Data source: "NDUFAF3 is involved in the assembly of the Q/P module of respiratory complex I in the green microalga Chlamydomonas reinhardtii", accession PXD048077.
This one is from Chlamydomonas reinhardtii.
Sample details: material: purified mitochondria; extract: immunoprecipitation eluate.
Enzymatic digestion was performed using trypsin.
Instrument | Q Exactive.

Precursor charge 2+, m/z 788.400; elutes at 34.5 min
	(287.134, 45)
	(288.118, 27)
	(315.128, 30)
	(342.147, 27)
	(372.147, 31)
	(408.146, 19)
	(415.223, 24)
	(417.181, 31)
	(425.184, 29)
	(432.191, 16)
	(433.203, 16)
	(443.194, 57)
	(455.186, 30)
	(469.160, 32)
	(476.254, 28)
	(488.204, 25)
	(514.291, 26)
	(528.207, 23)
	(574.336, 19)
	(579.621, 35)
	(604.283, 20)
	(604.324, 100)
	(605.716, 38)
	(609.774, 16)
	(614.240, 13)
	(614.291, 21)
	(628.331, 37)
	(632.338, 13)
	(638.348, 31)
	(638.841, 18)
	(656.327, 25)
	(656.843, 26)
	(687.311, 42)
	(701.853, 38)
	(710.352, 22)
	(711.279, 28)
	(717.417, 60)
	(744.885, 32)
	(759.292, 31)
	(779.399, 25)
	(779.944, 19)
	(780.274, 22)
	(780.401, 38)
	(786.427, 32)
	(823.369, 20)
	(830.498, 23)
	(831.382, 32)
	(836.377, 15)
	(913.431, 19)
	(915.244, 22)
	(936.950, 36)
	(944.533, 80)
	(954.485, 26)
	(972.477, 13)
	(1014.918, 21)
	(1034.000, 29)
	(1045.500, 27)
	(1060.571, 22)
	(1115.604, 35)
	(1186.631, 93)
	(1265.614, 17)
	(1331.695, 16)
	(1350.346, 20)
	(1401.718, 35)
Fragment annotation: 476.254 y4, 604.324 y6 +GA, 717.417 y7 +L, 830.498 y8 +L, 944.533 y9 +N, 1115.604 y12 +GGG, 1186.631 y13 +A, 1401.718 y16 +AGS, 744.885 y17++ +S, 972.477 b12, 628.331 y14-H2O++, 656.843 y15-H2O++, 372.147 b5-H2O, 443.194 b6-H2O, 779.399 precursor-H2O++, 287.134 internal AGSA
Top candidate: SSAGSAGGGNLLGAGPFR
ID confidence: secure
PTMs: none
Elemental formula: C66H106N22O23
Theoretical neutral mass: 1574.7801 Da
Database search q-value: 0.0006
From protein: Uncharacterized protein (CHLRE_01g010150v5, A0A2K3E5D1)
Organism: Chlamydomonas reinhardtii